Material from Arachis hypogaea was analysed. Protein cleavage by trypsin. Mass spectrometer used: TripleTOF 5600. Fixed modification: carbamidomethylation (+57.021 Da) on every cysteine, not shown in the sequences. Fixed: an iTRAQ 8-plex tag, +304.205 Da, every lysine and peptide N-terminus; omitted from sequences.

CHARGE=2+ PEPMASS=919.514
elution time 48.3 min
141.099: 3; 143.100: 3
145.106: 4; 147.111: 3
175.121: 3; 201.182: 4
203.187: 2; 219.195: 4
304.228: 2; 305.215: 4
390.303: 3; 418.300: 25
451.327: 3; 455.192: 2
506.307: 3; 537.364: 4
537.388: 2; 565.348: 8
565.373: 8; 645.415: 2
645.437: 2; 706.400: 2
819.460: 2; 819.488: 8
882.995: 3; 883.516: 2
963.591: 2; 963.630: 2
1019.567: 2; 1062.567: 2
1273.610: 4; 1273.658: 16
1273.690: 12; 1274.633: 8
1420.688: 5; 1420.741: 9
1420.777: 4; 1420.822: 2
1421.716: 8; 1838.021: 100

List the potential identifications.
{"LFPNQDLAELAFR": "99%"}

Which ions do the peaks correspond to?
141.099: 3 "?"; 143.100: 3 "?"
145.106: 4 "?"; 147.111: 3 "?"
175.121: 3 "y1"; 201.182: 4 "?"
203.187: 2 "?"; 219.195: 4 "?"
304.228: 2 "?"; 305.215: 4 "whole tag"
390.303: 3 "a1"; 418.300: 25 "b1"
451.327: 3 "?"; 455.192: 2 "internal PNQD"
506.307: 3 "y4"; 537.364: 4 "a2"
537.388: 2 "?"; 565.348: 8 "?"
565.373: 8 "b2"; 645.415: 2 "?"
645.437: 2 "?"; 706.400: 2 "y6"
819.460: 2 "y7"; 819.488: 8 "?"
882.995: 3 "?"; 883.516: 2 "?"
963.591: 2 "?"; 963.630: 2 "?"
1019.567: 2 "b6"; 1062.567: 2 "y9"
1273.610: 4 "?"; 1273.658: 16 "y11"
1273.690: 12 "?"; 1274.633: 8 "?"
1420.688: 5 "?"; 1420.741: 9 "y12"
1420.777: 4 "?"; 1420.822: 2 "?"
1421.716: 8 "?"; 1838.021: 100 "precursor"

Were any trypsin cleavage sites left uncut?
Count: 0.